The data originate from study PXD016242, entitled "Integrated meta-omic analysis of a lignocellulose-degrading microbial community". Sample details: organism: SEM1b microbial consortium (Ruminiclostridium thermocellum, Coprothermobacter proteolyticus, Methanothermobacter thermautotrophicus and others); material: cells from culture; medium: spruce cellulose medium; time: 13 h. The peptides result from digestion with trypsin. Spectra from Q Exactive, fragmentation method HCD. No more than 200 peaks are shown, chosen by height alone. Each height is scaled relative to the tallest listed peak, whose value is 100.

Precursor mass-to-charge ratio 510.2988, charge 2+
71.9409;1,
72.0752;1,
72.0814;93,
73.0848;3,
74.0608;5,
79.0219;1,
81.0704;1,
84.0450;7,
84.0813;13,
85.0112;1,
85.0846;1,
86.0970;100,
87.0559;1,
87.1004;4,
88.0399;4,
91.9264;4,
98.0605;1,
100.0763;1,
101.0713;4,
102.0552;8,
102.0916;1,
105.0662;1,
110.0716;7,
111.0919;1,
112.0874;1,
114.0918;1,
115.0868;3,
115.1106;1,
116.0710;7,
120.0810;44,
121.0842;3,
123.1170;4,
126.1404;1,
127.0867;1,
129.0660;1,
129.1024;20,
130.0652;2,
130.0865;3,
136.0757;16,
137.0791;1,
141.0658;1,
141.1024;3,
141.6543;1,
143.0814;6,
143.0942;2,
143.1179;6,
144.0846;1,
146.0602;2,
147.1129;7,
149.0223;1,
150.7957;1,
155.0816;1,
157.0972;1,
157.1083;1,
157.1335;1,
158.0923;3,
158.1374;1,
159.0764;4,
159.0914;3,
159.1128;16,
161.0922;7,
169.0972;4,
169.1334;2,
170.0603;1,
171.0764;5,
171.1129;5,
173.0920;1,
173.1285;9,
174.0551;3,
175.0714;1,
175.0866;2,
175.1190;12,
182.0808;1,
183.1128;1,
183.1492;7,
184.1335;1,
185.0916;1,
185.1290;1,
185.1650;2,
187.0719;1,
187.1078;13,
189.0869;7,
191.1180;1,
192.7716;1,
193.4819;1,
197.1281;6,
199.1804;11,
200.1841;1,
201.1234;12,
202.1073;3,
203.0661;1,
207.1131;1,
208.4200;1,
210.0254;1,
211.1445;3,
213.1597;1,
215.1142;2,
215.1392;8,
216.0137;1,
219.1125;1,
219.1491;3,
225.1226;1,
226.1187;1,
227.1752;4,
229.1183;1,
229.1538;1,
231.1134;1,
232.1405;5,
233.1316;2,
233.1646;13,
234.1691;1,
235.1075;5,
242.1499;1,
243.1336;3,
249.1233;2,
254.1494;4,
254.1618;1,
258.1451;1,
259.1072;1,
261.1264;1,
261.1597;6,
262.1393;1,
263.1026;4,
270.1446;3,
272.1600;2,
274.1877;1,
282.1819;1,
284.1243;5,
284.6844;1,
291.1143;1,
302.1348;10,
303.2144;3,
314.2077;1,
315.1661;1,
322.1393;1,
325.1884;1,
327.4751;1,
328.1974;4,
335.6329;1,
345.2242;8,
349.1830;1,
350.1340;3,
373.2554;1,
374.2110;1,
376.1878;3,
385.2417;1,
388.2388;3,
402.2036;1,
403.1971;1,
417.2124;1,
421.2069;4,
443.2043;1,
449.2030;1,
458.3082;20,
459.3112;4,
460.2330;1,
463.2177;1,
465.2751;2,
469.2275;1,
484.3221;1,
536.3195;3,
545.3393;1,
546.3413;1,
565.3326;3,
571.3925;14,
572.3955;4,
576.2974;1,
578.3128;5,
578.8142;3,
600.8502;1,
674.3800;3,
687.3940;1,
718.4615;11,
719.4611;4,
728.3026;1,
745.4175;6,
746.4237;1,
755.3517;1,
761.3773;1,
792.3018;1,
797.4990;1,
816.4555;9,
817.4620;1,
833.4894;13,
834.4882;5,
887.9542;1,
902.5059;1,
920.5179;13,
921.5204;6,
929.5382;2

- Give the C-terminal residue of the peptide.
  Arginine, R.

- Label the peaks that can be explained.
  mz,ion
175.1190,y_1
232.1405,y_2
345.2242,y_3
458.3082,y_4
571.3925,y_5
718.4615,y_6
833.4894,y_7
920.5179,y_8
187.1078,b_2
302.1348,b_3
449.2030,b_4
157.1083,y_1-H2O
158.0923,y_1-NH3
215.1142,y_2-NH3
328.1974,y_3-NH3
816.4555,y_7-NH3
902.5059,y_8-H2O
169.0972,b_2-H2O
284.1243,b_3-H2O
159.1128,a_2
421.2069,a_4
143.1179,int IG-CO
171.1129,int IG
175.0714,int SD-CO
199.1804,int II-CO
203.0661,int SD
227.1752,int II
233.1646,int FI-CO
235.1075,int DF-CO
261.1597,int FI
263.1026,int DF
350.1340,int SDF
376.1878,int DFI
463.2177,int SDFI
72.0814,imm V
86.0970,imm L/I
88.0399,imm D
112.0874,imm R-NH3
120.0810,imm F
73.0848,imm V isotope
87.1004,imm L/I isotope
121.0842,imm F isotope
200.1841,int II-CO isotope
234.1691,int FI-CO isotope
459.3112,y_4 isotope
572.3955,y_5 isotope
719.4611,y_6 isotope
817.4620,y_7-NH3 isotope
834.4882,y_7 isotope
921.5204,y_8 isotope

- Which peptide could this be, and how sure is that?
  VSDFIIIGR
Reliability: firm

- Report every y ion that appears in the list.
  y1, y2, y3, y4, y5, y6, y7 and y8.